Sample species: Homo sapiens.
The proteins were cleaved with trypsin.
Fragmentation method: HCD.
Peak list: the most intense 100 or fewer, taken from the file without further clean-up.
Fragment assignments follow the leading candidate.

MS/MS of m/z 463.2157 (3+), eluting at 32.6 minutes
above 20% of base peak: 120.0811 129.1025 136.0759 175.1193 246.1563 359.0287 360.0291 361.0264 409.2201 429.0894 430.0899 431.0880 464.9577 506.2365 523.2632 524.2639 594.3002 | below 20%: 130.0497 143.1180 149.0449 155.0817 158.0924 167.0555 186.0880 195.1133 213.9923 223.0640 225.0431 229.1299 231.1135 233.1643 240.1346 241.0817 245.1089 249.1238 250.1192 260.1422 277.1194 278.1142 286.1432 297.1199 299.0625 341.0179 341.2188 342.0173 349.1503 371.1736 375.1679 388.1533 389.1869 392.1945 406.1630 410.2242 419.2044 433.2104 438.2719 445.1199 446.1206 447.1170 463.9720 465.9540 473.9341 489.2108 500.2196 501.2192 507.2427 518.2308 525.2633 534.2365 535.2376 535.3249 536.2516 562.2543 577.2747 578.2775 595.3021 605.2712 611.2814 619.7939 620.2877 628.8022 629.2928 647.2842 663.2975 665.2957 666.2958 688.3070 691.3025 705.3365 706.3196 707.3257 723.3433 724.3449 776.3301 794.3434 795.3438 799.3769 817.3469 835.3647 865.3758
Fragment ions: 175.1193 -> y_1 +R; 246.1563 -> y_2 +A; 409.2201 -> y_3 +Y; 523.2632 -> y_4 +N; 594.3002 -> y_5 +A; 723.3433 -> y_6 +E; 628.8022 -> y_10++; 260.1422 -> b_2 +MK; 389.1869 -> b_3 +E; 536.2516 -> b_4 +F; 665.2957 -> b_5 +Q(deam); 794.3434 -> b_6 +E; 865.3758 -> b_7 +A; 158.0924 -> y_1-NH3; 229.1299 -> y_2-NH3; 392.1945 -> y_3-NH3; 506.2365 -> y_4-NH3; 577.2747 -> y_5-NH3; 705.3365 -> y_6-H2O; 706.3196 -> y_6-NH3; 835.3647 -> y_7-NH3; 619.7939 -> y_10-H2O++; 620.2877 -> y_10-NH3++; 371.1736 -> b_3-H2O; 647.2842 -> b_5-H2O; 776.3301 -> b_6-H2O; 186.0880 -> internal-AN; 249.1238 -> internal-EF-CO; 250.1192 -> internal-NY-CO; 277.1194 -> internal-EF; 278.1142 -> internal-NY; 349.1503 -> internal-ANY; 388.1533 -> internal-EFQ(deam)-H2O; 406.1630 -> internal-EFQ(deam); 120.0811 -> F immonium; 136.0759 -> Y immonium; 410.2242 -> y_3 iso1; 507.2427 -> y_4-NH3 iso1; 524.2639 -> y_4 iso1; 525.2633 -> y_4 iso2; 578.2775 -> y_5-NH3 iso1; 595.3021 -> y_5 iso1; 666.2958 -> b_5 iso1; 707.3257 -> y_6-NH3 iso1; 724.3449 -> y_6 iso1; 795.3438 -> b_6 iso1
Hits:
1) MKEFQ(deam)EANYAR: firm
Elemental formula: C60H90N16O20S; Theoretical neutral mass: 1386.6238 Da; Precursor mass error: +1.1 ppm; Share of listed intensity explained: 50%; Bonds covered: 10 of 10; From protein: Polyhomeotic-like protein 1 (PHC1, P78364); Location: 842-852; Species: Homo sapiens; Observed mass: 1386.625 Da; Stretches of unproven order: none